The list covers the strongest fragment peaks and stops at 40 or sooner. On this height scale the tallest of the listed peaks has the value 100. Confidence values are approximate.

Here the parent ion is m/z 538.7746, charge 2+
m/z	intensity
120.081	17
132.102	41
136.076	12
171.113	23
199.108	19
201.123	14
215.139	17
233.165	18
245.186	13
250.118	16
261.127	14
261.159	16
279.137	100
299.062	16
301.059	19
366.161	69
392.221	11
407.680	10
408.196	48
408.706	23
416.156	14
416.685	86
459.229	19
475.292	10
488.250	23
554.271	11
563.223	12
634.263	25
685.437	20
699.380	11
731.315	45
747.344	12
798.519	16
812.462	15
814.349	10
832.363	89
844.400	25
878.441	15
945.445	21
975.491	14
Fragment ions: 132.10: y1, 245.19: y2, 878.44: y7, 975.49: y8, 488.25: y8++, 199.11: b2, 554.27: b5, 832.36: b7, 416.69: b7++, 945.45: b8, 814.35: b7-H2O, 407.68: b7-H2O++, 171.11: a2, 416.16: int. HYD, 563.22: int. FHYD, 731.32: int. PAFHYD, 120.08: imm(F), 136.08: imm(Y)
Putative peptide: TPAFHYDIL
Confidence: 0.99
Next best: nothing close
Mass error: +0.7 ppm; Backbone bonds with an ion: 5 of 8; Protein match: Cytochrome P450 4A11 (CYP4A11, Q02928); Location: 147-155; Residues the ladder does not order: A3-H5, Y6-D7

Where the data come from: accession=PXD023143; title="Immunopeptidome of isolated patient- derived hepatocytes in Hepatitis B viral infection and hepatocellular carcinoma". Material from Homo sapiens was analysed. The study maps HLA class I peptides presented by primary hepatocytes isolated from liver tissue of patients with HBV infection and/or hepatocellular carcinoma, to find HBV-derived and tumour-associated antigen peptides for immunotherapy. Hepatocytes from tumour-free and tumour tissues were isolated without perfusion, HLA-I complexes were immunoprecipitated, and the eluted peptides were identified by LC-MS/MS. Recorded for this sample: extract: HLA-I bound peptides (immunoprecipitation). Digestion protocol: none (no protease). Run on Orbitrap Fusion Lumos, fragmented with HCD.